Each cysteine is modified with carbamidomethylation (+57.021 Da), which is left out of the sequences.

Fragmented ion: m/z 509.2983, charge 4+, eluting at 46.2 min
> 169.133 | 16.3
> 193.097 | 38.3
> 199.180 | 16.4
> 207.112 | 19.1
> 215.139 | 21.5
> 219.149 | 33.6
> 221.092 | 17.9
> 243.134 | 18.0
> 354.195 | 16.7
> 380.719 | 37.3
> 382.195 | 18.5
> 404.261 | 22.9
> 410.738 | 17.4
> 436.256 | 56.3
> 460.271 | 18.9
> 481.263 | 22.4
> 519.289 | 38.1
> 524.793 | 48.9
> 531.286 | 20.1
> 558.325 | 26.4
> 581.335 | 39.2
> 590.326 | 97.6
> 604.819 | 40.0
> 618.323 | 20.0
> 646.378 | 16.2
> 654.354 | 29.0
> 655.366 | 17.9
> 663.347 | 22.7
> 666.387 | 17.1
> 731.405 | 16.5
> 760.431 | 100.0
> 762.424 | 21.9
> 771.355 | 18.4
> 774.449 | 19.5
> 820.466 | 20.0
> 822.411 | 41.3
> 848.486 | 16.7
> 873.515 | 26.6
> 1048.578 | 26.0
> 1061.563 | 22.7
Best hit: LKNHVDLVELLGIADTKR, secure, 99%
Theoretical neutral mass: 2033.1633 Da
Intensity explained: 51%
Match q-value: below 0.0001
Precursor neutral mass: 2033.164 Da
What each peak is:
215.139 EL-CO internal
243.134 EL internal
354.195 b6++
380.719 y7++
404.261 y3
410.738 b7++
460.271 b8++
519.289 y4
524.793 b9++
558.325 y10++
581.335 b10++
590.326 y5
666.387 b12++
760.431 y7
820.466 b7
873.515 y8
1048.578 b9

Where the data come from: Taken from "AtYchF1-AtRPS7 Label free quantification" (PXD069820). This one is from Arabidopsis thaliana. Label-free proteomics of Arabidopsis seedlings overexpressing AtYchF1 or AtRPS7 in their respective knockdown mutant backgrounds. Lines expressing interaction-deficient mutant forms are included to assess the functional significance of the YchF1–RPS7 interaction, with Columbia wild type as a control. Cleavage enzyme: trypsin. Note that the data were acquired on Orbitrap Fusion Lumos with HCD fragmentation.